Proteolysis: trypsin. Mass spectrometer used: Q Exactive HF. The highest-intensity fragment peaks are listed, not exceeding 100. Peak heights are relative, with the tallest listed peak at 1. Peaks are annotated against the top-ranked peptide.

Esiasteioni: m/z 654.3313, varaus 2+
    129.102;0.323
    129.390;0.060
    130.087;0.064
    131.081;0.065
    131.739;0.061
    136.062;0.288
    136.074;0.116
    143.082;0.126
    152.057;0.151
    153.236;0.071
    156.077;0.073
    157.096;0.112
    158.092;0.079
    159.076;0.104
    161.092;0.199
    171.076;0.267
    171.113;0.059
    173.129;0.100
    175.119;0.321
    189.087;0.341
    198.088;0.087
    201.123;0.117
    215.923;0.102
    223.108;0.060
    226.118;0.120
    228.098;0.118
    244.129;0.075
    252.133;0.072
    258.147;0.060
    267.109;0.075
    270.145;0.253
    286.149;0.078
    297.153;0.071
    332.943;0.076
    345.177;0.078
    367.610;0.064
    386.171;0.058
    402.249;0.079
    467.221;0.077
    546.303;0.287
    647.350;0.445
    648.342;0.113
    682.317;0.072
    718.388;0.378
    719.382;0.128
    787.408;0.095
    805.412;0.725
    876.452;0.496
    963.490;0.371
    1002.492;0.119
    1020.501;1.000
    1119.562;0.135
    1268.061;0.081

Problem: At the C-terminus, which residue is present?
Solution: R = arginine.

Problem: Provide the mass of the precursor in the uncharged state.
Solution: By the relation M = (m/z − 1.00728) × 2, M is 1306.648 Da.

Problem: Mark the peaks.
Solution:
175.12 y1
402.25 y4
546.30 y6
647.35 y7
718.39 y8
805.41 y9
876.45 y10
963.49 y11
1020.50 y12
1119.56 y13
189.09 b2
345.18 b4
158.09 y1-NH3
286.15 y3-NH3
787.41 y9-H2O
1002.49 y12-H2O
171.08 b2-H2O
270.15 b3-H2O
161.09 a2
129.10 internal VG-CO
131.08 internal SA-CO
157.10 internal VG
159.08 internal SA
173.13 internal TV-CO
201.12 internal TV
226.12 internal VGS-H2O
244.13 internal VGS
258.15 internal TVG

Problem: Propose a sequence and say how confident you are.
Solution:
#1 STVGSASATGSVGAR (confidence 0.99)

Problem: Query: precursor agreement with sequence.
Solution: The error is +0.3 ppm, given a calculated m/z of 654.3311.

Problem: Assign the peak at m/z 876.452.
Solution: For m/z 876.452, the assignment is y10: the last 10 residues (ASATGSVGAR), charge 1+.